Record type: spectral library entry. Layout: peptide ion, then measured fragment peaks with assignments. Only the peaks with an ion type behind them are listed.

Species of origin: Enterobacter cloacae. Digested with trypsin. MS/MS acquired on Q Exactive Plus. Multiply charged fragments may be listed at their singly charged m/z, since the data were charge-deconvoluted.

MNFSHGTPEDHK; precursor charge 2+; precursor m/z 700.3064
104.053   17 [immonium M]; 110.072   49 [immonium H]; 120.081   5 [immonium F]; 129.103   11 [y1-H2O]; 130.087   6 [y1-NH3];
147.113   12 [y1]; 225.099   7 [int. SH]; 229.064   5 [b2-NH3]; 246.091   43 [b2]; 253.094   4 [int. DH];
266.161   20 [y2-H2O]; 284.172   56 [y2]; 381.187   4 [y3-H2O]; 393.159   15 [b3]; 399.200   7 [y3];
479.189   3 [int. PEDH]; 480.191   3 [b4]; 495.225   3 [y9-H2O++]; 504.232   7 [y9++]; 568.764   4 [y10-H2O++];
589.257   13 [a5]; 599.238   11 [b5-H2O]; 607.285   11 [y5-H2O]; 617.251   18 [b5]; 625.294   39 [y5];
625.778   4 [y11-H2O++]; 634.787   7 [y11++]; 674.272   11 [b6]; 726.341   8 [y6]; 757.304   5 [b7-H2O];
758.292   3 [b7-NH3]; 765.355   17 [y7-H2O]; 775.320   26 [b7]; 783.363   35 [y7]; 902.411   16 [y8-H2O];
920.421   34 [y8]; 989.446   4 [y9-H2O]; 1001.418   4 [b9]; 1007.451   20 [y9]; 1098.425   4 [b10-H2O];
1099.407   5 [b10-NH3]; 1116.444   38 [b10]; 1154.520   19 [y10]; 1225.503   11 [a11]; 1253.496   10 [b11];
1399.602   100 [precursor]
P(correct): 99%

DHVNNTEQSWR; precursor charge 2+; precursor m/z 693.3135
110.072   10 [immonium H]; 112.088   1 [immonium R-NH3]; 158.093   3 [y1-NH3]; 175.119   18 [y1]; 209.141   1 [int. HV-CO];
225.099   11 [a2]; 235.084   8 [b2-H2O]; 237.135   2 [int. HV]; 253.093   100 [b2]; 334.152   7 [b3-H2O];
344.173   1 [y2-NH3]; 352.162   30 [b3]; 448.230   3 [y3]; 466.203   3 [b4]; 576.286   6 [y4];
580.250   2 [b5]; 684.310   3 [precursor-H2O++]; 705.334   5 [y5]; 806.371   6 [y6]; 920.426   12 [y7];
1017.438   7 [y8-NH3]; 1034.464   79 [y8]; 1116.504   4 [y9-NH3]; 1133.534   51 [y9]; 1270.595   10 [y10]
P(correct): 99%

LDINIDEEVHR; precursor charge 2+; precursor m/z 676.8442
102.056   6 [immonium E]; 110.072   20 [immonium H]; 175.119   35 [y1]; 200.140   13 [int. IN-CO]; 201.124   28 [a2];
228.135   31 [int. IN]; 229.119   35 [b2]; 312.180   14 [y2]; 342.202   10 [b3]; 343.163   14 [int. DIN];
411.250   13 [y3]; 439.219   7 [b4-NH3]; 456.246   24 [b4]; 540.291   12 [y4]; 562.790   7 [y9++];
651.318   8 [y5-H2O]; 767.337   6 [y6-NH3]; 784.360   100 [y6]; 897.445   50 [y7]; 994.458   14 [y8-NH3];
1011.488   80 [y8]; 1124.569   18 [y9]; 1239.605   14 [y10]
P(correct): 99%